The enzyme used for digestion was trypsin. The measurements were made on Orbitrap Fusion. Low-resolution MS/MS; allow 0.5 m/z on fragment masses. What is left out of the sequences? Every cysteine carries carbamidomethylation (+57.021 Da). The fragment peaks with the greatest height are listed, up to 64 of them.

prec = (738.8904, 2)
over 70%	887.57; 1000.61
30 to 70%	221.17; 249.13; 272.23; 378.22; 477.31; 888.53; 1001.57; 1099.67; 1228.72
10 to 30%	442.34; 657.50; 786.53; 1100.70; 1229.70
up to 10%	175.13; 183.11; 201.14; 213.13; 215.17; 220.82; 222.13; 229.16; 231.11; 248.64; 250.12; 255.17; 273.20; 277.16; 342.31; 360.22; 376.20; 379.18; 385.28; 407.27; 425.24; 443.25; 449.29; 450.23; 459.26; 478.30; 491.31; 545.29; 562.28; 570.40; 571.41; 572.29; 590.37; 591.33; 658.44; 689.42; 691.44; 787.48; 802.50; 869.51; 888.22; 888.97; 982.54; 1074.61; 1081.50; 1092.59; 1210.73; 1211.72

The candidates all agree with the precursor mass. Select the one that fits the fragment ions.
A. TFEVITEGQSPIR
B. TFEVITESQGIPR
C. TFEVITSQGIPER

Which one? B, TFEVITESQGIPR. Per candidate, the matched b and y ions number 14 for A, 17 for B and 12 for C.

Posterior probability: 99%
Fragment assignments: y1 at 175.13, a2 at 221.17, b2-H2O at 231.11, b2 at 249.13, y2-NH3 at 255.17, y2 at 272.23, b3-H2O at 360.22, b3 at 378.22, b3 13C at 379.18, y3 at 385.28, y4 at 442.34, y4 13C at 443.25, a4 at 449.29, b4-H2O at 459.26, b4 at 477.31, b4 13C at 478.30, y5 at 570.40, y5 13C at 571.41, b5-H2O at 572.29, b5 at 590.37, b5 13C at 591.33, y6 at 657.50, y6 13C at 658.44, b6 at 691.44, y7 at 786.53, y7 13C at 787.48, b7-H2O at 802.50, y8-H2O at 869.51, y8 at 887.57, y9-H2O at 982.54, y9 at 1000.61, y9 13C at 1001.57, b10-H2O at 1074.61, b10 at 1092.59, y10 at 1099.67, y10 13C at 1100.70, y11-H2O at 1210.73, y11 at 1228.72, y11 13C at 1229.70